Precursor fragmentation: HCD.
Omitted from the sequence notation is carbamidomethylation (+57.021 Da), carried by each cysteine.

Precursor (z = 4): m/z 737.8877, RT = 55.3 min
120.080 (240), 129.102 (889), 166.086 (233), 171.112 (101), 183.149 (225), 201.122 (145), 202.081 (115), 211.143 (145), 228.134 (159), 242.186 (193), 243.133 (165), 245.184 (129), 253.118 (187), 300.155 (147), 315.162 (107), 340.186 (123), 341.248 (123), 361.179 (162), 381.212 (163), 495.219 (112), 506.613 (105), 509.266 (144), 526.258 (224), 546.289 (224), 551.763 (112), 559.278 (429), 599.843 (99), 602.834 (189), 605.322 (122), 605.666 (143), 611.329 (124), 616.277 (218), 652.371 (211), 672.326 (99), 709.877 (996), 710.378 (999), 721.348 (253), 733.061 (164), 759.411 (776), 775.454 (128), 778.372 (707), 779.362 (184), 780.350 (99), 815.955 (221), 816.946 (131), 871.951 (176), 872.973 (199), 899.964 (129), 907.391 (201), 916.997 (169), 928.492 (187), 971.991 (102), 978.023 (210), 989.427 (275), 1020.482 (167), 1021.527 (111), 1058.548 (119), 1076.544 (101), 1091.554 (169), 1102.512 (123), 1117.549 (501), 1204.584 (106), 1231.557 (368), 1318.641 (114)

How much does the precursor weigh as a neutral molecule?
The neutral mass is 2947.522 Da, from (m/z − 1.00728) × 4.

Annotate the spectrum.
120.080 → imm(F)
166.086 → y1
183.149 → int. PL-CO
201.122 → int. VT
202.081 → int. NS
211.143 → int. PL
228.134 → int. LN
242.186 → b2
243.133 → int. LE
253.118 → y2
300.155 → int. ADI
340.186 → int. PLE
361.179 → y6++
381.212 → y3
506.613 → b14+++
509.266 → y4
546.289 → b10++
559.278 → y10++
602.834 → b11++
611.329 → b17+++
652.371 → b12++
709.877 → b13++
710.378 → b13++ isotope
721.348 → y6
759.411 → b14++
778.372 → y7
815.955 → b15++
872.973 → b16++
928.492 → b26+++
1117.549 → y10
1204.584 → y11
1318.641 → y12

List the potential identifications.
1. IKVTKDGYADIVDVLNSPLEGPDQKSF: very strong

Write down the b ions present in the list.
b2, b10, b11, b12, b13, b14, b15, b16, b17 and b26.

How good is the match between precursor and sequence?
The computed m/z is 737.8867; the error is therefore +1.3 ppm.

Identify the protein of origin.
Acyl-coenzyme A thioesterase 1 (ACOT1, Q86TX2), residues 282 to 308; number of other genes with the same peptide: 1.